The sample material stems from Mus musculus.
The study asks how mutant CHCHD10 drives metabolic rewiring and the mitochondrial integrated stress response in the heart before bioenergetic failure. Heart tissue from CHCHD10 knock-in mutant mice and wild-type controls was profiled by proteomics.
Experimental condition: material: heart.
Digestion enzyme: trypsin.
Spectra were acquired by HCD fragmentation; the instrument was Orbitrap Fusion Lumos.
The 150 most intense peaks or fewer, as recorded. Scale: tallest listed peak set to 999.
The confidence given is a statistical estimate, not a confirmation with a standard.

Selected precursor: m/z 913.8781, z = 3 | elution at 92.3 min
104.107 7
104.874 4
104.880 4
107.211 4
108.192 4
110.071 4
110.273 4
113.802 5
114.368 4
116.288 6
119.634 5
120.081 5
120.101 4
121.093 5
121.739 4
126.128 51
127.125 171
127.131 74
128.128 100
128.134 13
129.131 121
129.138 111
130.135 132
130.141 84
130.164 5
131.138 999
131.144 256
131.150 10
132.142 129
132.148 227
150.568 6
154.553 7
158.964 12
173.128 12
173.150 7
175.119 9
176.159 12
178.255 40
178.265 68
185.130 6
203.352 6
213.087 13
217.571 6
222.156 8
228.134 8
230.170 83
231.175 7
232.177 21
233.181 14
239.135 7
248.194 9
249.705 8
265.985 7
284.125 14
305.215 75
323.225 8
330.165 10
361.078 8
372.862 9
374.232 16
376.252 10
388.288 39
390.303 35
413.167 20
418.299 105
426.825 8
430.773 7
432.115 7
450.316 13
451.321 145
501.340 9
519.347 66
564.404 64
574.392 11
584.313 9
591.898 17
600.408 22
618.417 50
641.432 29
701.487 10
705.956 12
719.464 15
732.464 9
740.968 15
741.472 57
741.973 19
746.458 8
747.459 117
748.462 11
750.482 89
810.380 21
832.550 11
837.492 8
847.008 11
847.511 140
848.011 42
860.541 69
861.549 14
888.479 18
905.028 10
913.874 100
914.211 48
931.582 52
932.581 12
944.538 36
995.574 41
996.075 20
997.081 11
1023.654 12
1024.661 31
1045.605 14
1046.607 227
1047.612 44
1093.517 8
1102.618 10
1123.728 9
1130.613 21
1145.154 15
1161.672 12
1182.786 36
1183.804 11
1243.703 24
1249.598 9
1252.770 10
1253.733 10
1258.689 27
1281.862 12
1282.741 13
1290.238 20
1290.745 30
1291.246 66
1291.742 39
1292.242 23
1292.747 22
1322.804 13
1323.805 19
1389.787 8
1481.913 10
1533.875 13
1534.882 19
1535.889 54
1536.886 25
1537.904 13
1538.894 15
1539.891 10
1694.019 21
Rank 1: (+304.21)-LTVELADPDAEVK(+304.21)WLK(+304.21)
Confidence: 99%
Modified residues: a TMTpro tag on the N-terminus, a TMTpro tag on K13 and a TMTpro tag on K16; Molecular formula: C108[13C]21H210N22[15N]6O35; Theoretical neutral mass: 2738.6040 Da; Mass error: +3.1 ppm; Intensity explained: 78%; Bond coverage: 14 of 15; Observed mass: 2738.612 Da; Order taken from the database: P8-D9
Ions assigned: [(451.321, "y1"), (564.404, "y2"), (750.482, "y3"), (1182.786, "y4"), (591.898, "y4^2"), (1281.862, "y5"), (641.432, "y5^2"), (705.956, "y6^2"), (741.472, "y7^2"), (1694.019, "y9"), (847.511, "y9^2"), (905.028, "y10^2"), (1161.672, "y15^2"), (418.299, "b1"), (519.347, "b2"), (618.417, "b3"), (747.459, "b4"), (860.541, "b5"), (931.582, "b6"), (1046.607, "b7"), (1258.689, "b9"), (995.574, "b13^2"), (1145.154, "b15^2"), (732.464, "y7-H2O^2"), (501.340, "b2-H2O"), (600.408, "b3-H2O"), (390.303, "a1"), (719.464, "a4"), (832.550, "a5"), (913.874, "prec^3"), (185.130, "internal LA"), (213.087, "internal DP"), (284.125, "internal ADP"), (330.165, "internal TVE"), (413.167, "internal PDAE"), (944.538, "internal PDAEVK(+304.21)"), (305.215, "intact tag"), (126.128, "reporter"), (127.125, "reporter"), (127.131, "reporter"), (128.128, "reporter"), (128.134, "reporter"), (129.131, "reporter"), (129.138, "reporter"), (130.135, "reporter"), (130.141, "reporter"), (131.138, "reporter"), (131.144, "reporter"), (131.150, "reporter"), (132.142, "reporter"), (132.148, "reporter"), (741.973, "y7^2 13C"), (748.462, "b4 13C"), (848.011, "y9^2 13C"), (861.549, "b5 13C"), (914.211, "prec^3 13C"), (932.581, "b6 13C"), (996.075, "b13^2 13C"), (1047.612, "b7 13C")]